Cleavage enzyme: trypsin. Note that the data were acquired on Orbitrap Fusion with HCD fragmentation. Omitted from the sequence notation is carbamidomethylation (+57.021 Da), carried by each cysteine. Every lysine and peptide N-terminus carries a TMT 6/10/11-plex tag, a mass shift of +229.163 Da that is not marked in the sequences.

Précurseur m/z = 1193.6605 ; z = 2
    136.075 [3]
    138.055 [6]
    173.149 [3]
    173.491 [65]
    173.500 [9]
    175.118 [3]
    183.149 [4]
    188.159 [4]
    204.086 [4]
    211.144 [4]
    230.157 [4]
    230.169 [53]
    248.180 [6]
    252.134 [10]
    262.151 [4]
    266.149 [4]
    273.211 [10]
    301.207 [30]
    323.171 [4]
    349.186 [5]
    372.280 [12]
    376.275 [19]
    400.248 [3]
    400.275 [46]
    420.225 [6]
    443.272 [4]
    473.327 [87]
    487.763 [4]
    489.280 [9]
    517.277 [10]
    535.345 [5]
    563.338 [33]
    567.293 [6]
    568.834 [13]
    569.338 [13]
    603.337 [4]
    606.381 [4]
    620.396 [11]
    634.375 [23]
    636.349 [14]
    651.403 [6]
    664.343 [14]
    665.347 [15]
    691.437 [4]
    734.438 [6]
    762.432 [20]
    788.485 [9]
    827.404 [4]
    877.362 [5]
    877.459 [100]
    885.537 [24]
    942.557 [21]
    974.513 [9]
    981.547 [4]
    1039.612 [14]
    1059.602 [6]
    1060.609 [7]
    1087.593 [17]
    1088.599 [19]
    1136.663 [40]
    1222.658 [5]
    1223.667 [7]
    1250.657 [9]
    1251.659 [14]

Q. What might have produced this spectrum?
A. AVYAQDPLYPPGPPAFPK
Assignment confidence: secure, 99%

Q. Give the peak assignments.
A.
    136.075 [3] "imm(Y)"
    138.055 [6] "unassigned"
    173.149 [3] "unassigned"
    173.491 [65] "unassigned"
    173.500 [9] "unassigned"
    175.118 [3] "unassigned"
    183.149 [4] "int(PL-28)"
    188.159 [4] "unassigned"
    204.086 [4] "unassigned"
    211.144 [4] "int(PL)"
    230.157 [4] "unassigned"
    230.169 [53] "tag ion"
    248.180 [6] "unassigned"
    252.134 [10] "int(PPG)"
    262.151 [4] "unassigned"
    266.149 [4] "int(PPA)"
    273.211 [10] "a1"
    301.207 [30] "b1"
    323.171 [4] "int(GPPA)"
    349.186 [5] "int(PPGP)"
    372.280 [12] "a2"
    376.275 [19] "y1"
    400.248 [3] "unassigned"
    400.275 [46] "b2"
    420.225 [6] "int(PGPPA)"
    443.272 [4] "unassigned"
    473.327 [87] "y2"
    487.763 [4] "unassigned"
    489.280 [9] "unassigned"
    517.277 [10] "int(PPGPPA)"
    535.345 [5] "a3"
    563.338 [33] "b3"
    567.293 [6] "int(PGPPAF)"
    568.834 [13] "y9^2"
    569.338 [13] "y9^2 isotope"
    603.337 [4] "unassigned"
    606.381 [4] "a4"
    620.396 [11] "y3"
    634.375 [23] "b4"
    636.349 [14] "unassigned"
    651.403 [6] "unassigned"
    664.343 [14] "unassigned"
    665.347 [15] "unassigned"
    691.437 [4] "y4"
    734.438 [6] "a5"
    762.432 [20] "b5"
    788.485 [9] "y5"
    827.404 [4] "unassigned"
    877.362 [5] "unassigned"
    877.459 [100] "b6"
    885.537 [24] "y6"
    942.557 [21] "y7"
    974.513 [9] "b7"
    981.547 [4] "unassigned"
    1039.612 [14] "y8"
    1059.602 [6] "a8"
    1060.609 [7] "a8 isotope"
    1087.593 [17] "b8"
    1088.599 [19] "b8 isotope"
    1136.663 [40] "y9"
    1222.658 [5] "a9"
    1223.667 [7] "a9 isotope"
    1250.657 [9] "b9"
    1251.659 [14] "unassigned"